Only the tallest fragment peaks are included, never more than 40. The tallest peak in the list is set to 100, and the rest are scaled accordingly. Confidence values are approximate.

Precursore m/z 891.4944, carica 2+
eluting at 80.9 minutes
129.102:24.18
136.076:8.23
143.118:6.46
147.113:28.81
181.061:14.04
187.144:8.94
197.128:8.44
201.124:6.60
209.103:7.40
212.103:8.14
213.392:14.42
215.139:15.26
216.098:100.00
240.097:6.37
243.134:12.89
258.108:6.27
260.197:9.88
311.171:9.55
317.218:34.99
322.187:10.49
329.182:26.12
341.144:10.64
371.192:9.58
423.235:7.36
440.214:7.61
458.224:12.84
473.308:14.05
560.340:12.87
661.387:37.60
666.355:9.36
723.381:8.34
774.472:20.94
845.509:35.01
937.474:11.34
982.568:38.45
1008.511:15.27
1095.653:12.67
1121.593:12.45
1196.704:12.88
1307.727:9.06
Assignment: SQLEQTLHAITSGVGLK (99%)
Modified residues: none | Theoretical neutral mass: 1780.9683 Da | Cleavages seen: 14 of 16 | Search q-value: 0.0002 | Protein: Importin subunit beta-4 (KAP123, P40069) | Position in protein: 7-23 | Neutral mass: 1780.974 Da | Residues whose order the peaks leave open: S1-Q2, G13-V14
Identified fragments: 129.102 [y1-H2O]; 147.113 [y1]; 187.144 [int. TL-CO]; 197.128 [int. TL-H2O]; 209.103 [int. HA]; 215.139 [int. TL]; 216.098 [b2]; 240.097 [int. EQ-H2O]; 243.134 [int. LE]; 258.108 [int. EQ]; 260.197 [y2]; 311.171 [b3-H2O]; 317.218 [y3]; 322.187 [int. LHA]; 329.182 [b3]; 371.192 [int. QLE]; 423.235 [int. TLHA]; 440.214 [b4-H2O]; 458.224 [b4]; 473.308 [y5]; 560.340 [y6]; 661.387 [y7]; 774.472 [y8]; 845.509 [y9]; 937.474 [b8]; 982.568 [y10]; 1008.511 [b9]; 1095.653 [y11]; 1121.593 [b10]; 1196.704 [y12]; 1307.727 [y13-NH3]

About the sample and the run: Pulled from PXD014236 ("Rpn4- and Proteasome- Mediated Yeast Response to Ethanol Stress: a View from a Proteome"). Species: Saccharomyces cerevisiae. Conditions of this sample: medium: YPD. Proteins were digested with trypsin. The experiment used Q Exactive HF as its mass spectrometer.